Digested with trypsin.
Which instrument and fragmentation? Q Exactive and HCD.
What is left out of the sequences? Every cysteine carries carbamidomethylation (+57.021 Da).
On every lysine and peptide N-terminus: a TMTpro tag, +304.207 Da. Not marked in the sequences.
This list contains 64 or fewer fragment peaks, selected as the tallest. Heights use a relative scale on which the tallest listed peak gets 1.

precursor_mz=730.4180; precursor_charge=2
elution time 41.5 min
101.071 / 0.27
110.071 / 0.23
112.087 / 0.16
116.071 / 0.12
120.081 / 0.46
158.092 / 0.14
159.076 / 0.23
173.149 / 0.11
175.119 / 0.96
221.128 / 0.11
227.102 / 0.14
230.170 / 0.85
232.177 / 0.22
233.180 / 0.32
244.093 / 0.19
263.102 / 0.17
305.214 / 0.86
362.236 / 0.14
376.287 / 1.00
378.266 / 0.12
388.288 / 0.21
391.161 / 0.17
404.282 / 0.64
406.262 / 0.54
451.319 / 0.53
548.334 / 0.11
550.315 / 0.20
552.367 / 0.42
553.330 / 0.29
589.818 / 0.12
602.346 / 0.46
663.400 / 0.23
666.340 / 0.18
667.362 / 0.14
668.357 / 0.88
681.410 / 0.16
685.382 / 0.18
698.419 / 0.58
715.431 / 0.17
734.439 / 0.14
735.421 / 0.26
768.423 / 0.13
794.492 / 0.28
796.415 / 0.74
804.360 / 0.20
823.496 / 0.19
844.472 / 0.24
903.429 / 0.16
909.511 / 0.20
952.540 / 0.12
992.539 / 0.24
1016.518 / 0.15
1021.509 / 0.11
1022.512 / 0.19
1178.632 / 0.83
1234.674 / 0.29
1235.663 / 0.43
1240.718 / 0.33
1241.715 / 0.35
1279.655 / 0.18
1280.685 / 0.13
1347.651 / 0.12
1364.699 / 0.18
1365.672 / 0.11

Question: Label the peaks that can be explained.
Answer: 305.214 [intact tag] | 376.287 [a1] | 404.282 [b1] | 451.319 [y1] | 552.367 [y2] | 602.346 [b3-CH4SO] | 663.400 [y3-H2O] | 666.340 [b3] | 681.410 [y3] | 698.419 [p-CH4SO 2+] | 715.431 [b4-CH4SO] | 794.492 [y4] | 844.472 [b5-CH4SO] | 909.511 [y5]

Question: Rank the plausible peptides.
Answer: VM[+15.9949]DLETK - confident, 99%
Likely interfering peptide: TFDQLTPEESKER, charge 3, m/z 730.06; its peaks: 175.119 [y1] | 553.330 [b2] | 668.357 [b3] | 796.415 [b4] | 823.496 [y4] | 952.540 [y5] | 1178.632 [y7]